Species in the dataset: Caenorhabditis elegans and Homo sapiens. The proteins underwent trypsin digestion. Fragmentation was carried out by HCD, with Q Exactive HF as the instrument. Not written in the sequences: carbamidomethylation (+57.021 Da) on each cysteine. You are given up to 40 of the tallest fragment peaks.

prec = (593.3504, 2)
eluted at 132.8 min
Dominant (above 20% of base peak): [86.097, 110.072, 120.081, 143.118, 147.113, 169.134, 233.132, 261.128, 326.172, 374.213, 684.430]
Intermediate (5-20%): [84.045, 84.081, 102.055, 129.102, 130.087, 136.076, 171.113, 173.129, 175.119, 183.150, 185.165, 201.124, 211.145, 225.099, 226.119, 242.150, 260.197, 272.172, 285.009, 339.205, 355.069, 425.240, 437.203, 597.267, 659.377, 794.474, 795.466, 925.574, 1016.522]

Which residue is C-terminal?
The residue is lysine (K).

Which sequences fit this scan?
M[Oxidation]IIQPLDVLK - confident

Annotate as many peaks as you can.
233.13 -> a2 | 86.10 -> immonium L/I | 684.43 -> y6 | 261.13 -> b2 | 147.11 -> y1 | 374.21 -> b3 | 326.17 -> int(PLD) | 795.47 -> y7-NH3 | 425.24 -> int(PLDV) | 925.57 -> y8 | 129.10 -> y1-H2O | 226.12 -> int(QP) | 130.09 -> y1-NH3 | 260.20 -> y2 | 84.08 -> immonium K-NH3 | 211.15 -> int(PL) | 183.15 -> int(PL-CO) | 84.05 -> immonium Q-NH3 | 339.21 -> int(IQP) | 242.15 -> int(IQ) | 794.47 -> y7-H2O

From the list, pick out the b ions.
b2 and b3.

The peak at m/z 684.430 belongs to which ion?
m/z 684.430 is labelled y6, which refers to the last 6 residues (PLDVLK), charge 1+.

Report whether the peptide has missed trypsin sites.
None.

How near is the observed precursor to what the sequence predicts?
m/z (calc) = 593.3492; error = +2.0 ppm.